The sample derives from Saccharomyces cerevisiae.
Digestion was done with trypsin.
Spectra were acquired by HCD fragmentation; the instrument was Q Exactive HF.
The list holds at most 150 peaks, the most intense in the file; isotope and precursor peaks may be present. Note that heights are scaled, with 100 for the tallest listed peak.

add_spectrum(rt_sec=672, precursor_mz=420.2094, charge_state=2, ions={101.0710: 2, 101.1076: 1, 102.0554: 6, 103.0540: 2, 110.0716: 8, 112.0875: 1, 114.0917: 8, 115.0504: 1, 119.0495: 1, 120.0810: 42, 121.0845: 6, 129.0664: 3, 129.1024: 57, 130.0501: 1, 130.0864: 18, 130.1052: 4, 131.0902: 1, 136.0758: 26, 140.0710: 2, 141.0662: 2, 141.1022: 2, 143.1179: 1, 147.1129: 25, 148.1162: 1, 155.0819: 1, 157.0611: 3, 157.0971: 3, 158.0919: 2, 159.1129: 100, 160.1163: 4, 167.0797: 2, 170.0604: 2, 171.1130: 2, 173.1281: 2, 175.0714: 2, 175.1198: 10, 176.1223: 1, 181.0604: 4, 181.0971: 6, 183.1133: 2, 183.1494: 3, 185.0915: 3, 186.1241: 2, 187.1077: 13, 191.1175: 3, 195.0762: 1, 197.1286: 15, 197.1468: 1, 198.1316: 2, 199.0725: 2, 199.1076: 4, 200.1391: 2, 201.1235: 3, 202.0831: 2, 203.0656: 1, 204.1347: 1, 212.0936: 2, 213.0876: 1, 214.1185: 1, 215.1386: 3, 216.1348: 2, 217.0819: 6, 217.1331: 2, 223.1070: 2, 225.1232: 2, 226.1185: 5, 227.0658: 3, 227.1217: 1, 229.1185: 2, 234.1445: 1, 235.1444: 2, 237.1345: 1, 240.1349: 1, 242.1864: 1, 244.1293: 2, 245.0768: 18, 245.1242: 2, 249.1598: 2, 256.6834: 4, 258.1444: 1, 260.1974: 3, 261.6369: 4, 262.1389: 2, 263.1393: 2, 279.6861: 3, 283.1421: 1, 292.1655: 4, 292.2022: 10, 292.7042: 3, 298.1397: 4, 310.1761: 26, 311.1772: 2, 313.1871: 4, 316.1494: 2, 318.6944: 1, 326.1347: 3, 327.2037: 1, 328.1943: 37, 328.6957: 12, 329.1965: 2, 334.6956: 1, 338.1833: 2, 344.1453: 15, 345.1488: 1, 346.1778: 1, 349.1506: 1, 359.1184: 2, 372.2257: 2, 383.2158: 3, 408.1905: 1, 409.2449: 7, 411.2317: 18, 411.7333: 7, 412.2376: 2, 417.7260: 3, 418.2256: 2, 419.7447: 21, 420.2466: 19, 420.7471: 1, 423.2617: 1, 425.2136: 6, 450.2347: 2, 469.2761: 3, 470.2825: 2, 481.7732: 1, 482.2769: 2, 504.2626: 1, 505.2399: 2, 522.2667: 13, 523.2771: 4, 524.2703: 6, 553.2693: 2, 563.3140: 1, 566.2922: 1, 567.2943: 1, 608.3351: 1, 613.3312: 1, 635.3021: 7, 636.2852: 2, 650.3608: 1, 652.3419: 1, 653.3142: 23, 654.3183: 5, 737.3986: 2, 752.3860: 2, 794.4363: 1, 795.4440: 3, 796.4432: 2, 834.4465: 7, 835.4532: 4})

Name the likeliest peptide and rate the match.
SVEDVYK
Est. probability: 99%
Close rivals: none

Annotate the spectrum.
147.1129 (y1), 310.1761 (y2), 409.2449 (y3), 524.2703 (y4), 653.3142 (y5), 752.3860 (y6), 187.1077 (b2), 316.1494 (b3), 129.1024 (y1-H2O), 130.0864 (y1-NH3), 292.1655 (y2-H2O), 635.3021 (y5-H2O), 636.2852 (y5-NH3), 298.1397 (b3-H2O), 159.1129 (a2), 326.1347 (internal VED-H2O), 344.1453 (internal VED), 101.1076 (immonium K), 102.0554 (immonium E), 136.0758 (immonium Y), 130.1052 (y1-H2O iso1), 131.0902 (y1-NH3 iso1), 148.1162 (y1 iso1), 160.1163 (a2 iso1), 311.1772 (y2 iso1), 345.1488 (internal VED iso1), 654.3183 (y5 iso1)

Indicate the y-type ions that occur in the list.
y1, y2, y3, y4, y5 and y6.

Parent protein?
Uridylate kinase (URA6, P15700), residues 188 to 194.

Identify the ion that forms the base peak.
mz=159.1129; ion=a2; description=the first 2 residues (SV), charge 1+, minus CO

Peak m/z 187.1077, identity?
The peak at m/z 187.1077 is assigned to b2, which represents the first 2 residues (SV), charge 1+.